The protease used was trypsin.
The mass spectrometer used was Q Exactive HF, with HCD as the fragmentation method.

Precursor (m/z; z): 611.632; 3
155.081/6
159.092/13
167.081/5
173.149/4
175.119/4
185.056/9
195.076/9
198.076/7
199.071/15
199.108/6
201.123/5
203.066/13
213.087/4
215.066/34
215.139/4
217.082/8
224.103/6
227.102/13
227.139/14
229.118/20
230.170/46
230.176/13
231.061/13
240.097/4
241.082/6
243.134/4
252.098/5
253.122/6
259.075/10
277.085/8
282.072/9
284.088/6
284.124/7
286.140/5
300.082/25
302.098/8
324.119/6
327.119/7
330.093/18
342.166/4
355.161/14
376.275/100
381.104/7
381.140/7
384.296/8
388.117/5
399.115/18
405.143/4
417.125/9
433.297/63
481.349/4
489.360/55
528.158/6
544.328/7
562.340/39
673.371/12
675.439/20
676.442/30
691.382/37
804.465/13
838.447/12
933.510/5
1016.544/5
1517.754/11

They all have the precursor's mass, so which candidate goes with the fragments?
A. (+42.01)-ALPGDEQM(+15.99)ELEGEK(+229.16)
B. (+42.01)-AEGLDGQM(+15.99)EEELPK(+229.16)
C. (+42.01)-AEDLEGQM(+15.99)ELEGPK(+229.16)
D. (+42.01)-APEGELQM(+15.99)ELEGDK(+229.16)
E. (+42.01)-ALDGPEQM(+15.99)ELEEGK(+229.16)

Chosen: E ((+42.01)-ALDGPEQM(+15.99)ELEEGK(+229.16)).

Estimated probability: 99%
Fragment ions:
227.139 → b2
230.170 → intact tag
284.124 → int. GPE
286.140 → int. LDG
342.166 → b3
355.161 → int. PEQ
376.275 → y1
405.143 → int. EQM(+15.99)
433.297 → y2
544.328 → y3-H2O
562.340 → y3
673.371 → y4-H2O
691.382 → y4
804.465 → y5
933.510 → y6
1016.544 → y7-CH4SO